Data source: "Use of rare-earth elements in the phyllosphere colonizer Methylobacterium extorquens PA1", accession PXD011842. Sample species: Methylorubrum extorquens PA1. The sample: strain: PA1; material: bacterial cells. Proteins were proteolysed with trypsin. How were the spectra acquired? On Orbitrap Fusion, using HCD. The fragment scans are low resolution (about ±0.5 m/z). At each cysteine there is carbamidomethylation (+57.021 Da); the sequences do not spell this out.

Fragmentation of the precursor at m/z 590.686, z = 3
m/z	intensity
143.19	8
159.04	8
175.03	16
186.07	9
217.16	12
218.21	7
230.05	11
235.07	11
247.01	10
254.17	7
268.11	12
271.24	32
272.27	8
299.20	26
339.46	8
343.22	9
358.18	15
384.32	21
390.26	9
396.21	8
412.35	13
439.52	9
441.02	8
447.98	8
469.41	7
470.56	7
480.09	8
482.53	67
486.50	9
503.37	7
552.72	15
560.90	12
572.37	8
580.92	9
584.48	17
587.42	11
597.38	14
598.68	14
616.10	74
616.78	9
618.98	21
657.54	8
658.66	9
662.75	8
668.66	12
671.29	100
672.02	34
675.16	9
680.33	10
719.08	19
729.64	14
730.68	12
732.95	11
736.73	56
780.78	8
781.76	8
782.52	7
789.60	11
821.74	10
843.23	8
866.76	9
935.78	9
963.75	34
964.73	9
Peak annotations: y1 +R = 175.03 | y4 +ASG = 390.26 | y5 +I = 503.37 | y7 +LL = 729.64 | y9 +PH = 963.75 | y9(2+) = 482.53 | y11(2+) +PL = 587.42 | y12(2+) +G = 616.10 | y13(2+) +Q = 680.33 | y14(2+) +L = 736.73 | y16(2+) +GL = 821.74 | b3 +AGG = 186.07 | b4 +L = 299.20 | b5 +L = 412.35 | b7 +QG = 597.38 | b17-H2O(2+) or b9-H2O = 789.60 | y9 13C = 964.73
Best hit: AGGLLQGPLPHLLIASGR (prob. 0.99)
Monoisotopic mass: 1769.0312 Da | Share of listed intensity explained: 39% | Bond coverage: 11 of 17 | Order not shown by the fragments: A1-G2, P8-L9, P10-H11, A15-G17